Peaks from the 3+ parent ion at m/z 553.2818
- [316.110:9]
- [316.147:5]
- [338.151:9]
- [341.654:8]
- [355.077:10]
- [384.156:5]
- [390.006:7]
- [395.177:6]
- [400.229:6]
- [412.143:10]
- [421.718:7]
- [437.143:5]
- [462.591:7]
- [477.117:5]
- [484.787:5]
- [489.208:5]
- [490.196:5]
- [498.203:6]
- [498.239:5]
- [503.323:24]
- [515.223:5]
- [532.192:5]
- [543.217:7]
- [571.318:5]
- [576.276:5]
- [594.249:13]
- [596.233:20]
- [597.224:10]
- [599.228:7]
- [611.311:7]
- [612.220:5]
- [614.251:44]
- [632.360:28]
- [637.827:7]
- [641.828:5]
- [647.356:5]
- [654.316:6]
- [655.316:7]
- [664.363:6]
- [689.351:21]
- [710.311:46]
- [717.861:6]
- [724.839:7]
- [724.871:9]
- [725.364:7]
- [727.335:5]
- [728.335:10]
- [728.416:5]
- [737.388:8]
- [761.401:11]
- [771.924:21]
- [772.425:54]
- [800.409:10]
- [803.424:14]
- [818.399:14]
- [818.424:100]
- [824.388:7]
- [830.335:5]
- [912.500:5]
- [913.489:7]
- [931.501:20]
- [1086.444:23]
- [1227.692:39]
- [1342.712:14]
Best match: ANQDNALLGEEAATLK
Confidence: 0.90
Runners-up: none
Modifications: none
Elemental formula: C69H116N20O27
Share of listed intensity explained: 40%
Cleavages seen: 7 of 15
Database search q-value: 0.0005
Organism: Caulobacter vibrioides
Order taken from the database: A1-N5, A12-K16
Assigned peaks: 818.424 [y8], 710.311 [b7-17], 614.251 [b6], 632.360 [y6], 503.323 [y5], 931.501 [y9], 761.401 [y7], 597.224 [b6-17], 412.143 [b4-17], 800.409 [y8-18], 913.489 [y9-18], 543.217 [b5], 727.335 [b7], 515.223 [a5]

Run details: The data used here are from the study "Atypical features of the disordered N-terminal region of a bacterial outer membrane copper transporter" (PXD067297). Derived from Caulobacter vibrioides NA1000. Conditions of this sample: strain: NA1000; medium: PYE. Digest: trypsin. The instrument in this experiment was timsTOF Pro.